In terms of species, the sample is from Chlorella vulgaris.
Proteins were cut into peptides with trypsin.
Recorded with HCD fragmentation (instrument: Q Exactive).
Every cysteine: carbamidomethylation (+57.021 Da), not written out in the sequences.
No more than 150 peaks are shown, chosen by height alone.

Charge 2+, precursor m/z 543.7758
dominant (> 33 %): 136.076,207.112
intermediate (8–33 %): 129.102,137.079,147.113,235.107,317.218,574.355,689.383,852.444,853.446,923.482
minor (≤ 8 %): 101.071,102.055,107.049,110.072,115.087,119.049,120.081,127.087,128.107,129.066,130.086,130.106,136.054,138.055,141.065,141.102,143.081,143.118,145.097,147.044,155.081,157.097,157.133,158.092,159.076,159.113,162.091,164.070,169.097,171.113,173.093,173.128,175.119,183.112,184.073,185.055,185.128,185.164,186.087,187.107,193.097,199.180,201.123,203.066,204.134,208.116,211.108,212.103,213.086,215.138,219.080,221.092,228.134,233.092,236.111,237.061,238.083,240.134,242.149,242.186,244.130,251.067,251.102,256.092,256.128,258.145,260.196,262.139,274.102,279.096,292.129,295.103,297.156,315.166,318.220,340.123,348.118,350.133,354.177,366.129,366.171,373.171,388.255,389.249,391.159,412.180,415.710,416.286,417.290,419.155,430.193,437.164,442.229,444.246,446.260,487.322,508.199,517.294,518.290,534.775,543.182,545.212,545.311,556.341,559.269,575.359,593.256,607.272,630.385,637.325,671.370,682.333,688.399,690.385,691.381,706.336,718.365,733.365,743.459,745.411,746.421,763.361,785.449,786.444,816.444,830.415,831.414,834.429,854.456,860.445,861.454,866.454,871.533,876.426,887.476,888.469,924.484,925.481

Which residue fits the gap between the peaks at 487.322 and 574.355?
The residue matching the gap of 87.033 is serine (S), residue mass 87.032.

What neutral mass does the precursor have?
The calculation (m/z − 1.00728) × 2 returns 1085.537 Da.

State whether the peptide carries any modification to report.
Modifications to report: none.

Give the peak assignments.
147.113: y1 +K
260.196: y2 +L
317.218: y3 +G
416.286: y4 +V
487.322: y5 +A
574.355: y6 +S
689.383: y7 +D
852.444: y8 +Y
923.482: y9 +A
235.107: b2 +YA
129.102: y1-H2O
130.086: y1-NH3
242.186: y2-H2O
556.341: y6-H2O
671.370: y7-H2O
834.429: y8-H2O
207.112: a2
534.775: precursor-H2O++
141.065: int. SA-H2O
143.118: int. AV-CO
157.097: int. VG
159.076: int. SA
171.113: int. AV
185.055: int. DS-H2O
203.066: int. DS
228.134: int. AVG
240.134: int. SAV-H2O
251.102: int. YD-CO
256.092: int. DSA-H2O
258.145: int. SAV
274.102: int. DSA
279.096: int. YD
315.166: int. SAVG
348.118: int. YDS-H2O
350.133: int. AYD
366.129: int. YDS
373.171: int. DSAV
437.164: int. AYDS
136.076: Imm-Y
130.106: y1-H2O iso1
137.079: Imm-Y iso1
208.116: a2 iso1
236.111: b2 iso1
318.220: y3 iso1
417.290: y4 iso1
575.359: y6 iso1
690.385: y7 iso1
853.446: y8 iso1
854.456: y8 iso2
924.484: y9 iso1
925.481: y9 iso2

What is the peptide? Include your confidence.
YAYDSAVGLK
How sure: 99%